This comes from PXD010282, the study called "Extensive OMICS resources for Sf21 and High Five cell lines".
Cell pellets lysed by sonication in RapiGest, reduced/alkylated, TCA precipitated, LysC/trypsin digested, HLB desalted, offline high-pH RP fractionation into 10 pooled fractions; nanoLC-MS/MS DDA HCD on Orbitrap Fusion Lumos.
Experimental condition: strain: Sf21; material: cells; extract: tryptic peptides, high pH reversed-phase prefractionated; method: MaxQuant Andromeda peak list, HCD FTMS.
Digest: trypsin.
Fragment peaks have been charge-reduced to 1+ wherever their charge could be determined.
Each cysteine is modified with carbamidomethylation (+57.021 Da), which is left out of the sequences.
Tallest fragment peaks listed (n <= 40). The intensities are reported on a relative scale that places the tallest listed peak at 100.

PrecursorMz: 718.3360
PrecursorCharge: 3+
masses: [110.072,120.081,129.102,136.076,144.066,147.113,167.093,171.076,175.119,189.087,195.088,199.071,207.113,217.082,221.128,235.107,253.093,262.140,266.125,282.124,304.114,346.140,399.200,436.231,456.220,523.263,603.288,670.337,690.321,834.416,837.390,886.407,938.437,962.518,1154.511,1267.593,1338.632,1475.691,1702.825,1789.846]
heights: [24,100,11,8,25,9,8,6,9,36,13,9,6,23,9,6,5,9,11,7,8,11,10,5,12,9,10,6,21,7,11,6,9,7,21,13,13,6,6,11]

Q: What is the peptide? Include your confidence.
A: DTFSGIGHAISETFSFGHDK 99%

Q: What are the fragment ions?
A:
immonium H	110.072
immonium F	120.081
y1-H2O	129.102
y1	147.113
internal GH-CO	167.093
a2	189.087
internal GH	195.088
b2-H2O	199.071
internal FS-CO	207.113
b2	217.082
internal FS	235.107
internal HD	253.093
y2	262.140
internal GHA	266.125
b3-H2O	346.140
y3	399.200
y4	456.220
y5	603.288
y6	690.321
y7	837.390
b9	886.407
y8	938.437
y10	1154.511
y11	1267.593
y12	1338.632
y13	1475.691
y16	1702.825
y17	1789.846

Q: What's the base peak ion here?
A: The signal at m/z 120.081 is annotated immonium F: the immonium ion of phenylalanine.

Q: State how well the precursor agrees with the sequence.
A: Since the calculated m/z is 718.3360, the error works out to 0.0 ppm.